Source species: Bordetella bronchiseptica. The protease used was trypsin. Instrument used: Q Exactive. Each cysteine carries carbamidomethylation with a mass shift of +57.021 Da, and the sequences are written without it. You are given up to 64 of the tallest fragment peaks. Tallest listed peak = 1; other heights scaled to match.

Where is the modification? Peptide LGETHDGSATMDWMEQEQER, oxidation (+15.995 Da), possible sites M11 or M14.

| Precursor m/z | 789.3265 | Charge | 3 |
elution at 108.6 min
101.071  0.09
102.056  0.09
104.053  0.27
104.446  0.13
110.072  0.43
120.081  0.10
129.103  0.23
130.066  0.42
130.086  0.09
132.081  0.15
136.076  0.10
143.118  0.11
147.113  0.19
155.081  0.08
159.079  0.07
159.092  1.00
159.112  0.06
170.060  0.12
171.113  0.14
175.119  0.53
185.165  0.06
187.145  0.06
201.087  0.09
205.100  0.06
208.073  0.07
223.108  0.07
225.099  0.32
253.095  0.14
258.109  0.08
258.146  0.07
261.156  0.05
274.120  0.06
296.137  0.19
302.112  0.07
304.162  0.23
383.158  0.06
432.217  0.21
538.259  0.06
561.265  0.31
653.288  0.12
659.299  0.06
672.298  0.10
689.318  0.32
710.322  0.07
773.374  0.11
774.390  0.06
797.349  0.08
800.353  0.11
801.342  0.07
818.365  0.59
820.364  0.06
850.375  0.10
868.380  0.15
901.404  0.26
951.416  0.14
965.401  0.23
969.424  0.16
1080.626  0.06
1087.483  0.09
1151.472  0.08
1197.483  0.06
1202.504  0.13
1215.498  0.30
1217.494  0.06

It sits on M14: LGETHDGSATMDWM(ox)EQEQER. Looking at y7 at 965.401, y8 at 1151.472 and b12 at 1215.498, the match is with M14, not with M11.

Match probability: 0.99
Matched peaks: W immonium at 159.092 | y6 at 818.365 | y1 at 175.119 | H immonium at 110.072 | y5 at 689.318 | internal HD-CO at 225.099 | y4 at 561.265 | b12 at 1215.498 | M immonium at 104.053 | y7-CH4SO at 901.404 | y2 at 304.162 | y7 at 965.401 | y3 at 432.217 | b10 at 969.424 | b9 at 868.380 | internal HD at 253.095 | b10-H2O at 951.416 | b2 at 171.113 | y9-CH4SO at 1202.504 | b6 at 653.288 | y6-H2O at 800.353 | a2 at 143.118 | b9-H2O at 850.375 | y5-NH3 at 672.298 | y8-CH4SO at 1087.483 | Q immonium at 101.071 | E immonium at 102.056 | internal EQ at 258.109 | y8 at 1151.472 | b8 at 797.349 | y6-NH3 at 801.342 | b7 at 710.322 | internal DW at 302.112 | b5 at 538.259 | internal DW-CO at 274.120 | b12-H2O at 1197.483